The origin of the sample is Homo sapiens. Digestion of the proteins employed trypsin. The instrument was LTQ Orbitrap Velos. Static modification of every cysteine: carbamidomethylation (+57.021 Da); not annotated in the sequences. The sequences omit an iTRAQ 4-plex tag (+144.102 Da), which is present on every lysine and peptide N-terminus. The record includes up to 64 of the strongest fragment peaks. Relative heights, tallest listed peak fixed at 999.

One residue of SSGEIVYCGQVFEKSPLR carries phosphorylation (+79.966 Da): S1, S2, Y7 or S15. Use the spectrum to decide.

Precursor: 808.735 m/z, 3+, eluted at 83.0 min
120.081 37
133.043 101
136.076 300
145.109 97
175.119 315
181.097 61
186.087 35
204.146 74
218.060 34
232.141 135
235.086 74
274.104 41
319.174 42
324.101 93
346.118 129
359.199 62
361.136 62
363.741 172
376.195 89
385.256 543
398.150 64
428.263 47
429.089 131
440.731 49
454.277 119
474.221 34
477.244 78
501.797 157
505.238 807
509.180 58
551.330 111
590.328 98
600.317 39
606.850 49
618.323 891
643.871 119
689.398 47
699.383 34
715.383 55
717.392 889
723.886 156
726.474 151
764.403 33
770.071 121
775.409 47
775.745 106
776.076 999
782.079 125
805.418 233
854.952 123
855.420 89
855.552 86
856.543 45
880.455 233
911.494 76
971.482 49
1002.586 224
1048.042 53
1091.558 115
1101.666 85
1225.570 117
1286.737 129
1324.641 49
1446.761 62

When tested against b7 at 880.455, b10 at 1225.570 and b11 at 1324.641, the placement at S15 holds and the placement at Y7 does not. A fit to b4 at 505.238, b5 at 618.323 and b6 at 717.392 is obtained with S15 and not with S2. The observation of b4 at 505.238, b5 at 618.323 and b6 at 717.392 is consistent with S15 and inconsistent with S1. Site assignment: S15 (SSGEIVYCGQVFEKS[+79.9663]PLR).

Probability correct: 0.99
Annotated peaks:
* 175.119 = y1
* 385.256 = y3
* 600.317 = y8 2+
* 232.141 = b1
* 319.174 = b2
* 376.195 = b3
* 505.238 = b4
* 618.323 = b5
* 717.392 = b6
* 880.455 = b7
* 1225.570 = b10
* 1324.641 = b11
* 454.277 = y4-H3PO4
* 726.474 = y5-H3PO4
* 363.741 = y5-H3PO4 2+
* 428.263 = y6-H3PO4 2+
* 1002.586 = y7-H3PO4
* 501.797 = y7-H3PO4 2+
* 551.330 = y8-H3PO4 2+
* 1286.737 = y10-H3PO4
* 643.871 = y10-H3PO4 2+
* 1446.761 = y11-H3PO4
* 723.886 = y11-H3PO4 2+
* 805.418 = y12-H3PO4 2+
* 854.952 = y13-H3PO4 2+
* 911.494 = y14-H3PO4 2+
* 1048.042 = y17-H3PO4 2+
* 699.383 = b6-H2O
* 971.482 = b15-H3PO4 2+
* 204.146 = a1
* 477.244 = a4
* 590.328 = a5
* 689.398 = a6
* 776.076 = prec-H3PO4 3+
* 186.087 = internal GQ
* 218.060 = internal CG
* 274.104 = internal SGE
* 324.101 = internal YC
* 346.118 = internal CGQ
* 509.180 = internal YCGQ
* 120.081 = immonium F
* 133.043 = immonium C(cam)
* 136.076 = immonium Y
* 145.109 = tag ion